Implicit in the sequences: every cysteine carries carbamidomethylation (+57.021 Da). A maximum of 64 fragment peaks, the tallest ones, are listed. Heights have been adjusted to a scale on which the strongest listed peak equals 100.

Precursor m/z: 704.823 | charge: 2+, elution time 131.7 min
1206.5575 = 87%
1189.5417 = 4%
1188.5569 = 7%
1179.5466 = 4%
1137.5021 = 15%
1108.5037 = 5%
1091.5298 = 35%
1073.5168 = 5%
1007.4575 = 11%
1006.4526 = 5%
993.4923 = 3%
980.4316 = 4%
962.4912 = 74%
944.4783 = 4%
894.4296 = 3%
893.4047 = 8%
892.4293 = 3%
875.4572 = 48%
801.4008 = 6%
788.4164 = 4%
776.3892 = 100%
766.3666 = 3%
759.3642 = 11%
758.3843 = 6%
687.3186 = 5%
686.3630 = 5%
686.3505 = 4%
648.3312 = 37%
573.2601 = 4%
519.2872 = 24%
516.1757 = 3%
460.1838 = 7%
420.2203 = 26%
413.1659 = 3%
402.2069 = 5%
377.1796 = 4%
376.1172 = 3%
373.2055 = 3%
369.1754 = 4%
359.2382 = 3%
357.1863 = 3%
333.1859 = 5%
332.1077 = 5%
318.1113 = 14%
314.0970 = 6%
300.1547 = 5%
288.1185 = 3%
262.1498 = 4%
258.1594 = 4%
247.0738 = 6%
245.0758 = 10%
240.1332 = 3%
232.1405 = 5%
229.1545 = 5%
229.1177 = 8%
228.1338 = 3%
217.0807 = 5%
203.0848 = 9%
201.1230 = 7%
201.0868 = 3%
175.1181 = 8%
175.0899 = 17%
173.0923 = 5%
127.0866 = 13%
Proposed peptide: AMDESVQEVSASR (confident)
Modified residues: none; Formula: C55H93N17O24S; Calculated monoisotopic mass: 1407.6300 Da; Matched intensity: 78%; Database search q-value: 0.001; Order taken from the database: A1-M2
Fragment matches:
a2	175.0899
y1	175.1181
EV-CO internal	201.1230
b2	203.0848
ES internal	217.0807
VQ internal	228.1338
EV internal	229.1177
DE internal	245.0758
MD internal	247.0738
y2	262.1498
DES-H2O internal	314.0970
b3	318.1113
DES internal	332.1077
y3	333.1859
MDE internal	376.1172
y4-H2O	402.2069
y4	420.2203
b5-H2O	516.1757
y5	519.2872
y6	648.3312
y7-H2O	758.3843
y7-NH3	759.3642
y7	776.3892
y8	875.4572
y9-H2O	944.4783
y9	962.4912
y10-H2O	1073.5168
y10	1091.5298
y11-H2O	1188.5569
y11-NH3	1189.5417
y11	1206.5575

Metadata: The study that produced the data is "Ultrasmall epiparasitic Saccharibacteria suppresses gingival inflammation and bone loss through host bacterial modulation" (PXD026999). The origin of the sample is Schaalia odontolytica. The study asks how association with the ultrasmall epibiont Saccharibacteria (TM7) changes its host bacterium Schaalia odontolytica XH001 and its ability to induce periodontal inflammation. Cell wall proteomes of XH001 cultures with and without the TM7 epibiont (5 biological replicates each) were compared by nanoLC-MS/MS. Conditions of this sample: material: cell wall; medium: brain heart infusion (BHI) broth; time: 24 h growth; extract: mutanolysin-released cell wall proteins. The digest was prepared with trypsin. Spectrometer: Orbitrap Fusion.